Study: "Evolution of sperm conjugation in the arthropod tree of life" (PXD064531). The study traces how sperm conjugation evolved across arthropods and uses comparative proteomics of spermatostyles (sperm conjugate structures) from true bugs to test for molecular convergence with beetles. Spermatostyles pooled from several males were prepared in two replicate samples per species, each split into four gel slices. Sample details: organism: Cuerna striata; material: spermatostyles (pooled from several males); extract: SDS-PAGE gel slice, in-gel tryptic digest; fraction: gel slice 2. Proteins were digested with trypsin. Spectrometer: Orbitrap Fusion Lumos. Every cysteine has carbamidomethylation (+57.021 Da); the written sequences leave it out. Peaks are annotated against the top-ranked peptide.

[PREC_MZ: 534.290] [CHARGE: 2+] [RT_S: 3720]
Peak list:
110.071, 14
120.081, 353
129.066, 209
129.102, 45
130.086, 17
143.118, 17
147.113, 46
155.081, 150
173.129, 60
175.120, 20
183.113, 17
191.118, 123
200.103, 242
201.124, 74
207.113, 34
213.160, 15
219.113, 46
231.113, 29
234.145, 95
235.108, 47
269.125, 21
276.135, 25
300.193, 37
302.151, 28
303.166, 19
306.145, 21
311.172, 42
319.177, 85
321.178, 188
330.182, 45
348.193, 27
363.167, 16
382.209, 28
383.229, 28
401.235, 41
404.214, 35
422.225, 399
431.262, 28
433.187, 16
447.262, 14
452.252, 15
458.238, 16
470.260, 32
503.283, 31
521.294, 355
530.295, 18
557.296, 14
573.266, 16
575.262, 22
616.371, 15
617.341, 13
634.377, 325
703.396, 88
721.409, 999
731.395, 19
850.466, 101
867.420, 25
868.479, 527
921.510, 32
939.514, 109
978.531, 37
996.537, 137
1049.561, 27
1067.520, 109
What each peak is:
- 147.113: y1
- 234.145: y2
- 321.178: y3
- 422.225: y4
- 521.294: y5
- 634.377: y6
- 721.409: y7
- 868.479: y8
- 939.514: y9
- 470.260: y9++
- 996.537: y10
- 129.066: b2
- 200.103: b3
- 129.102: y1-H2O
- 130.086: y1-NH3
- 303.166: y3-H2O
- 404.214: y4-H2O
- 503.283: y5-H2O
- 616.371: y6-H2O
- 703.396: y7-H2O
- 850.466: y8-H2O
- 921.510: y9-H2O
- 978.531: y10-H2O
- 173.129: internal SL-CO
- 183.113: internal SL-H2O
- 191.118: internal AF-CO
- 201.124: internal SL
- 207.113: internal FS-CO
- 213.160: internal LV
- 219.113: internal AF
- 235.108: internal FS
- 276.135: internal GAF
- 300.193: internal SLV
- 306.145: internal AFS
- 330.182: internal FSL-H2O
- 348.193: internal FSL
- 363.167: internal GAFS
- 447.262: internal FSLV
- 120.081: Imm-F
Leading candidate: AGAFSLVTSSK
Chance of being right: 0.99
Could also be: none
PTMs: none
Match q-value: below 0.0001
Order not shown by the fragments: none